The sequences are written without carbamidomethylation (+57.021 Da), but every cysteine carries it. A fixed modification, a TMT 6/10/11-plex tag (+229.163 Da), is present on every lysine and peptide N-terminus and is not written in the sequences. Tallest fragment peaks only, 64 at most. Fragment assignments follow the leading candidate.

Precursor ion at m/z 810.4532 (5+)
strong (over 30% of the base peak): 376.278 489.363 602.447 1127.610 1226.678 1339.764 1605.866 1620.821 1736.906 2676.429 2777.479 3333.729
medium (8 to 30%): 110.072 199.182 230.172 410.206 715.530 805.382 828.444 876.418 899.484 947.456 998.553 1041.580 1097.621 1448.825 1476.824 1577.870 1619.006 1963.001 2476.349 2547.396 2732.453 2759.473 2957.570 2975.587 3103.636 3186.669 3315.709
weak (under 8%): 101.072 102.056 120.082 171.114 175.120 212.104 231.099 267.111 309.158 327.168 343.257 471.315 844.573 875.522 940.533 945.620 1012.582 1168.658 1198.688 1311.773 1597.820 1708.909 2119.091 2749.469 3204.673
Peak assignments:
376.278  y1 +K
489.363  y2 +I
602.447  y3 +I
715.530  y4 +I
844.573  y5 +E
945.620  y6 +T
343.257  b1 +L
471.315  b2 +Q
875.522  b6
1012.582  b7 +H
1127.610  b8 +D
1226.678  b9 +V
1339.764  b10 +I
1476.824  b11 +H
1605.866  b12 +E
1736.906  b13 +M
1963.001  b15 +PE
2119.091  b17 +GV
2476.349  b18 +K
2547.396  b19 +A
2676.429  b20 +E
2777.479  b21 +T
2975.587  b23 +PT
3103.636  b24 +Q
3204.673  b25 +T
3333.729  b26 +E
2759.473  b21-H2O
2957.570  b23-H2O
3186.669  b25-H2O
3315.709  b26-H2O
1198.688  a9
1311.773  a10
1448.825  a11
1577.870  a12
1708.909  a13
2749.469  a21
171.114  internal LG
231.099  internal ET
267.111  internal HE
309.158  internal PTQ-H2O
327.168  internal PTQ
101.072  Imm-Q
102.056  Imm-E
110.072  Imm-H
120.082  Imm-F
230.172  cleaved tag
Peptide matches: {"LQLGFSHDVIHEMPEGVKAETPTQTEIIIK": "very high, 99%"}
Modified residues: only the fixed ones | Molecular formula: C174[13C]12H302N41[15N]3O53S | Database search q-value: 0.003 | Precursor neutral mass: 4047.230 Da

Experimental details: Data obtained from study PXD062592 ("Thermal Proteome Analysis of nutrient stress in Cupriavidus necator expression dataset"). organism=Cupriavidus necator H16. Sample conditions: strain: H16; material: cells. Digestion enzyme: trypsin. Source instrument: Q Exactive. Where isotope peaks gave a fragment's charge, it was converted to its singly charged m/z.